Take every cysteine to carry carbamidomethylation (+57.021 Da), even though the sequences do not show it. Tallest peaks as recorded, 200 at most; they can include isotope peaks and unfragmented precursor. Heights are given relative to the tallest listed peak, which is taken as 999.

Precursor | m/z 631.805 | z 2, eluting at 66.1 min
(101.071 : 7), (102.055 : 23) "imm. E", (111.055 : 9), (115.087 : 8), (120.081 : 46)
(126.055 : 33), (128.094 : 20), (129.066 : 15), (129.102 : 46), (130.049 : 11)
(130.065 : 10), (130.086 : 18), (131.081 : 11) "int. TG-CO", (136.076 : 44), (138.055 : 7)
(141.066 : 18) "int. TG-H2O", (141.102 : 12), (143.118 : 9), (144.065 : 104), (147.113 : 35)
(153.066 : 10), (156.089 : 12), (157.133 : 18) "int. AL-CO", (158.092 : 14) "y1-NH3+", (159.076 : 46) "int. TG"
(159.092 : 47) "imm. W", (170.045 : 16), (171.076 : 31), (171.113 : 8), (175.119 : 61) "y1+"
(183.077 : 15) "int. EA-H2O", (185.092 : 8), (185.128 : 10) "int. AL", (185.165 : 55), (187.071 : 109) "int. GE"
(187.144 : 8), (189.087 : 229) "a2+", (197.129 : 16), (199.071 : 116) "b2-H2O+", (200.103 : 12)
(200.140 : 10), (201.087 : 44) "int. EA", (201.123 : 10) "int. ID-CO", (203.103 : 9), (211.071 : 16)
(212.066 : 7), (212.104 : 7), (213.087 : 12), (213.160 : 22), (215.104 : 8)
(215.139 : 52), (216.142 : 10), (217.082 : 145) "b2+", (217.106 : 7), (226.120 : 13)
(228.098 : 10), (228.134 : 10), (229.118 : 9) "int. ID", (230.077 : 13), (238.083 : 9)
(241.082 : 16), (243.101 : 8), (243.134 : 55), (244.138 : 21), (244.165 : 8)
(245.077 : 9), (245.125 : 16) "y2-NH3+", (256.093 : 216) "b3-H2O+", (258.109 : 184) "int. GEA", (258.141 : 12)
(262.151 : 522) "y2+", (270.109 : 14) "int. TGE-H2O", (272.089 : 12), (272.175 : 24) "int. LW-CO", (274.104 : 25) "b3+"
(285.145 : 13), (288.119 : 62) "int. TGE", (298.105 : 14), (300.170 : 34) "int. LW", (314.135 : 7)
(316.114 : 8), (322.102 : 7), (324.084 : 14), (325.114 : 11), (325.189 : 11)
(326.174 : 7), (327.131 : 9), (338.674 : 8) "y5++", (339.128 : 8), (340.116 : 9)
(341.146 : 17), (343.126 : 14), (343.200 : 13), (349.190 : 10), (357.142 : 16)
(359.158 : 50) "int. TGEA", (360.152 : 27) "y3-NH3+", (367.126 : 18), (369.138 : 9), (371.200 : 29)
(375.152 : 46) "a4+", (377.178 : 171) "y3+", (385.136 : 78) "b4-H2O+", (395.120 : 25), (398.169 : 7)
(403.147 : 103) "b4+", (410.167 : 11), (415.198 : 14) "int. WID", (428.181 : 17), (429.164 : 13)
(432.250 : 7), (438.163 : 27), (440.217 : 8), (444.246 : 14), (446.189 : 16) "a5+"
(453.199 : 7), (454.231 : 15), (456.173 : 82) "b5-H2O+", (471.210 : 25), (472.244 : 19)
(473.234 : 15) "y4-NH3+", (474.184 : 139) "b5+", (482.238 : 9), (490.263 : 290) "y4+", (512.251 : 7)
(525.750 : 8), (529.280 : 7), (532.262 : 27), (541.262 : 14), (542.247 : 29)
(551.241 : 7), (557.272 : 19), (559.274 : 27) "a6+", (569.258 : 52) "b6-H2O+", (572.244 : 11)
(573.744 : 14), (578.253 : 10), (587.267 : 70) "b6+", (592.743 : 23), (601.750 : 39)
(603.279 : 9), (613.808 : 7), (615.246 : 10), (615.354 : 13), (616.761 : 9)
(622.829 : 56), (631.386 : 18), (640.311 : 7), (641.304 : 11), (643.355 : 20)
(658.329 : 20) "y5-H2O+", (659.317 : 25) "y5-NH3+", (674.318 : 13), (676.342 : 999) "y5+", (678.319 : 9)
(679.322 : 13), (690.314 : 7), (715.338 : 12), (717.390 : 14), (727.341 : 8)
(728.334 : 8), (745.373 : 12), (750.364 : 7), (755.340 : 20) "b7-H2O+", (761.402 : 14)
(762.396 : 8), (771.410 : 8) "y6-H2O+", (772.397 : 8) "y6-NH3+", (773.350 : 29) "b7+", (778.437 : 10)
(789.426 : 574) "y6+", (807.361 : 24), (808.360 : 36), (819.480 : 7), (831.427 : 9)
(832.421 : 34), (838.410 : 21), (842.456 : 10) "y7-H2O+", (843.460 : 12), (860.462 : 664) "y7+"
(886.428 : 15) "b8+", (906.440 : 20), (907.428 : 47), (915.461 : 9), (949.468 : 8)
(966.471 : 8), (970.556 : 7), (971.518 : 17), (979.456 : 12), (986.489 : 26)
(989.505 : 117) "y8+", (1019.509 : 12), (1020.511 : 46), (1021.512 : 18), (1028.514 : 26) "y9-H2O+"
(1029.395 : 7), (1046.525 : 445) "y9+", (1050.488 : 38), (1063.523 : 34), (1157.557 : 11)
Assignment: DTGEALWIDSR - near certain, 99%
Mods: none
Elemental formula: C54H83N15O20
Theoretical neutral mass: 1261.5939 Da
Explained intensity: 72%
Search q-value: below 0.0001
Species: Pisum sativum
Measured neutral mass: 1261.595 Da
Order not fixed by the main ion series: D1-T2

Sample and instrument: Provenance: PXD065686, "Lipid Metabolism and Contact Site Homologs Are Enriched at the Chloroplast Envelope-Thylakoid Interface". Organism of origin: Lathyrus oleraceus. Digested with trypsin. The spectra were recorded on Orbitrap Eclipse.